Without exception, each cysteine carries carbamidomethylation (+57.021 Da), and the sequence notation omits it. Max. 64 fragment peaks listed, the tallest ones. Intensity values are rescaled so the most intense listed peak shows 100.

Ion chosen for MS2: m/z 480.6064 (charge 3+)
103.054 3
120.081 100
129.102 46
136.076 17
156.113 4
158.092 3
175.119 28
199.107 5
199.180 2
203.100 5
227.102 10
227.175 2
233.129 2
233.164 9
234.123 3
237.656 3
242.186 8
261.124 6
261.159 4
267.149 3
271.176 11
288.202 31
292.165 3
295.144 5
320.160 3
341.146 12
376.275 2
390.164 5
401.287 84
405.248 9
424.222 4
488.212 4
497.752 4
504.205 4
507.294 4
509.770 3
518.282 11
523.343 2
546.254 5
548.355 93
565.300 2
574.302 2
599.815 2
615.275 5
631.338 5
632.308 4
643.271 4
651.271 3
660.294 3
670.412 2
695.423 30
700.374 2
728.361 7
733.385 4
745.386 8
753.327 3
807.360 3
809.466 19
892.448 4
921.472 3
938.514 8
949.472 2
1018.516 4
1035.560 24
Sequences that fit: {"LKYPENFFLLR": "weak, 50%", "IKYPENFFILR": "weak, 50%"}
Measured neutral mass: 1438.797 Da
Fragment ions (first sequence):
- imm(F), 120.081
- imm(Y), 136.076
- y1-NH3, 158.092
- y1, 175.119
- int(PE-CO), 199.107
- int(LL-CO), 199.180
- int(PE), 227.102
- int(LL), 227.175
- int(YP-CO), 233.129
- int(FL-CO), 233.164
- b2, 242.186
- int(YP), 261.124
- int(FL), 261.159
- int(FF-CO), 267.149
- y2-NH3, 271.176
- y2, 288.202
- int(KY), 292.165
- int(FF), 295.144
- int(PEN), 341.146
- int(YPE), 390.164
- y3, 401.287
- b3, 405.248
- int(PENF), 488.212
- int(YPEN), 504.205
- y8-NH3++, 509.770
- y8++, 518.282
- y4, 548.355
- y9++, 599.815
- b5, 631.338
- y5, 695.423
- b6-NH3, 728.361
- b6, 745.386
- y6, 809.466
- b7, 892.448
- y7-NH3, 921.472
- y7, 938.514
- y8, 1035.560

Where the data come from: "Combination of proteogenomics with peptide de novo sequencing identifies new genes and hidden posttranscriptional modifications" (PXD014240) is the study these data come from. Source species: Sordaria macrospora. Sample conditions: strain: R19027 (wild type); genotype: wild type; genome: PRJNA391581; material: mycelium; time: 7 days; medium: BMM liquid medium; method: trypsin digestion, pH 8. Cleaved with trypsin.